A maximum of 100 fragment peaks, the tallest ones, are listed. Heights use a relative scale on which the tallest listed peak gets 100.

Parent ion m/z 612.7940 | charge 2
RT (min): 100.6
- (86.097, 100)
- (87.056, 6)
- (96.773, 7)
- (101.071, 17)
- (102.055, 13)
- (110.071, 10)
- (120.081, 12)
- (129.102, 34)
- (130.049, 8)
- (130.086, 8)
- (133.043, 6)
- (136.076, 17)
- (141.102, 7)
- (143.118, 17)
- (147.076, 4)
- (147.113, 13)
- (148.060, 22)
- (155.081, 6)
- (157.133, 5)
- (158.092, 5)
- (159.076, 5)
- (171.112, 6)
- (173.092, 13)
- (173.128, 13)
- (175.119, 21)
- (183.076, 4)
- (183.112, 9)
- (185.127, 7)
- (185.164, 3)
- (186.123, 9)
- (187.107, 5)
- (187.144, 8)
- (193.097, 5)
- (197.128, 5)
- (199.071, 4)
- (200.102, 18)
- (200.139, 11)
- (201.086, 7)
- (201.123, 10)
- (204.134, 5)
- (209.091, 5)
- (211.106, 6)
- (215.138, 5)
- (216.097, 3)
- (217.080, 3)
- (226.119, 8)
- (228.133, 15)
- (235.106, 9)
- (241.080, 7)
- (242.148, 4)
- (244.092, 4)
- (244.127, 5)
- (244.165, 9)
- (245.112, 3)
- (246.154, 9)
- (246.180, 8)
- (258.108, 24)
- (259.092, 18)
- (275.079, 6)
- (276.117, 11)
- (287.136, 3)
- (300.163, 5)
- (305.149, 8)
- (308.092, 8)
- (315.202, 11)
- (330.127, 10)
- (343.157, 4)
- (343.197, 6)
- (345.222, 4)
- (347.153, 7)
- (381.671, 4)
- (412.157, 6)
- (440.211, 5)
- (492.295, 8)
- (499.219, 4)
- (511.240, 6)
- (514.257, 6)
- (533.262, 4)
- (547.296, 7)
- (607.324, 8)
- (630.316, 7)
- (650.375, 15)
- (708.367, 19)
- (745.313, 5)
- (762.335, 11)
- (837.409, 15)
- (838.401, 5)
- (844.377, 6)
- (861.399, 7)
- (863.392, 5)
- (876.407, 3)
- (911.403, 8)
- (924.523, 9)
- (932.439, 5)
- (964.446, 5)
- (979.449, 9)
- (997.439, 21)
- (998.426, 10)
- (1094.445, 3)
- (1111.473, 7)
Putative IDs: {"INC(+57.02)ETDFVAR": "highly likely"}
Mass error: +10.6 ppm; Explained intensity: 32%; Bond coverage: 9 of 9; Neutral mass: 1223.573 Da; Residues the ladder does not order: none
Peak labels: imm L/I = 86.097, y8+ = 997.439, y1+ = 175.119, y6+ = 708.367, b2+ = 228.133, y7+ = 837.409, imm E = 102.055, imm F = 120.081, a2+ = 200.139, y2+ = 246.154, y8-H2O+ = 979.449, y4+ = 492.295, y5+ = 607.324, y9+ = 1111.473, imm C(cam) = 133.043, b2-NH3+ = 211.106, imm N = 87.056, y1-NH3+ = 158.092, y3+ = 345.222, y8++ = 499.219, y9-NH3+ = 1094.445

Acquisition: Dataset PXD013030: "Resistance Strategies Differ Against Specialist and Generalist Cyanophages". Conditions of this sample: organism: Synechococcus; treatment: cyanophage infection. Digestion protease: trypsin. Acquired on Q Exactive with HCD.